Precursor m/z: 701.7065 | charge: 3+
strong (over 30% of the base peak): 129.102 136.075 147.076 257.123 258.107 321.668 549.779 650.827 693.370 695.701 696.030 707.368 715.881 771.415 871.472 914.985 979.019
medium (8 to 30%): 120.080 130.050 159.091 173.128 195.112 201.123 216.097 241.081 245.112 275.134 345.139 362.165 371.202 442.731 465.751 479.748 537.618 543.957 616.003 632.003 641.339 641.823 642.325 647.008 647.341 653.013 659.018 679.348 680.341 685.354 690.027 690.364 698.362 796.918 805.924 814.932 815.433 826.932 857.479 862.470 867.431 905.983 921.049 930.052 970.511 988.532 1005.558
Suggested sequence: VRDRDLEVDTTLKSLSQQ
Match probability: 99%
Modifications: none; Elemental formula: C87H151N27O33; Theoretical neutral mass: 2102.0968 Da; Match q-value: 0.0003; Neutral mass: 2102.098 Da; Residues whose order the peaks leave open: V1-D3, R4-D5, L6-E7, V8-D9
Fragment ions:
120.080: b2-NH3++
130.050: y1-NH3
147.076: y1
173.128: int. SL-CO
201.123: int. SL
216.097: int. SQ
257.123: y2-H2O
258.107: y2-NH3
275.134: y2
321.668: b5++
345.139: y3-NH3
362.165: y3
371.202: b3
442.731: b7++
549.779: b9++
641.823: b11-H2O++
642.325: b5
650.827: b11++
695.701: precursor-H2O+++
696.030: precursor-NH3+++
698.362: b12-H2O++
707.368: b12++
771.415: b13++
805.924: b14-H2O++
814.932: b14++
815.433: b14++ isotope
862.470: b15-H2O++
867.431: b7-NH3
871.472: b15++
905.983: b16-H2O++
914.985: b16++
970.511: b17-NH3++
979.019: b17++
988.532: y9-NH3
1005.558: y9

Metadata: Sample: Homo sapiens. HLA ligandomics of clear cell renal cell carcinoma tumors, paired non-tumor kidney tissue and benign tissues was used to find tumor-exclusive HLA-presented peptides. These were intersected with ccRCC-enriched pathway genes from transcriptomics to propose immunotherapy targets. The sample: material: tumor tissue; clinical group: clear cell renal cell carcinoma; extract: HLA class II peptides (Tü39 and L243 immunoprecipitation). Prep note: protease digestion skipped. The instrument was LTQ Orbitrap, and the fragmentation method was HCD.